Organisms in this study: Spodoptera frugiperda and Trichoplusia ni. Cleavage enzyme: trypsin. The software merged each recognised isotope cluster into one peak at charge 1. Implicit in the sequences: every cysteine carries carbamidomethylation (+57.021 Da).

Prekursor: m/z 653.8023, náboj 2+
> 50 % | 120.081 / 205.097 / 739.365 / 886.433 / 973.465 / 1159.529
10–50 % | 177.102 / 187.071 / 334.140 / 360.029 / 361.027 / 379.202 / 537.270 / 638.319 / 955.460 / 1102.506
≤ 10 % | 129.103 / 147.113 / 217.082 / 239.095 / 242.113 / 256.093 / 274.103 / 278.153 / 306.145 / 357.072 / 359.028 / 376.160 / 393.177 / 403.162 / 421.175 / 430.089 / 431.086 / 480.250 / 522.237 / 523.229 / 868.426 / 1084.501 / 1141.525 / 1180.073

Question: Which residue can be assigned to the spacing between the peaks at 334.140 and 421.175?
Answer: A difference of 87.035 is observed; it matches serine (S), residue mass 87.032.

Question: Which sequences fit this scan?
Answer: FGESFTTGTTMK - almost certain

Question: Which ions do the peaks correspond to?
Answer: imm. F (120.081); y1-H2O (129.103); y1 (147.113); a2 (177.102); internal GE (187.071); b2 (205.097); internal ES (217.082); internal GES-H2O (256.093); internal GES (274.103); y2 (278.153); a3 (306.145); b3 (334.140); y3 (379.202); a4 (393.177); b4-H2O (403.162); b4 (421.175); y4 (480.250); y5 (537.270); y6 (638.319); y7 (739.365); y8-H2O (868.426); y8 (886.433); y9-H2O (955.460); y9 (973.465); y10-H2O (1084.501); y10 (1102.506); y11-H2O (1141.525); y11 (1159.529)

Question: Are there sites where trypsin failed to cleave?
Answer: None.

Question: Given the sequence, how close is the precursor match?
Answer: The computed m/z is 653.8028; the error is therefore -0.8 ppm.